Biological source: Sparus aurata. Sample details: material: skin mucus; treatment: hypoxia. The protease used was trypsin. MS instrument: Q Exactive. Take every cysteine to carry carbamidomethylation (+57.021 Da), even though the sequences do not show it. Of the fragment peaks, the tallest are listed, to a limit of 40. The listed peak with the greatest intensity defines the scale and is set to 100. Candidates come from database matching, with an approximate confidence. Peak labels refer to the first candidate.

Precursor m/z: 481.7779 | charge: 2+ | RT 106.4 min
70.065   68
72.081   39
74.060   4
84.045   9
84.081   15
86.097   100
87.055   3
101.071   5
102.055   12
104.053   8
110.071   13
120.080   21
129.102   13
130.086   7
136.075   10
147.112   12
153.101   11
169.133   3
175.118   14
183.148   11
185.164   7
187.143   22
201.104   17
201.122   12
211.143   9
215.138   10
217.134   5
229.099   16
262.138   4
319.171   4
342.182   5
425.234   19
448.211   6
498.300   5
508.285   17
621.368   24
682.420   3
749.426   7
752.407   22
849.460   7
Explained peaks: imm(P) at 70.065, imm(V) at 72.081, imm(L/I) at 86.097, imm(M) at 104.053, imm(F) at 120.080, y1 at 175.118, a2 at 183.148, int(PM-CO) at 201.104, int(IS) at 201.122, b2 at 211.143, int(PM) at 229.099, b3 at 342.182, y7 2+ at 425.234, y4 at 508.285, y5 at 621.368, y6 at 752.407, y7 at 849.460
Shortlist:
1. LPMISFVR (99%)
Mods: none
Share of listed intensity explained: 68%
Observed mass: 961.541 Da
Peptide ends: one end was not made by the enzyme
Order taken from the database: S5-V7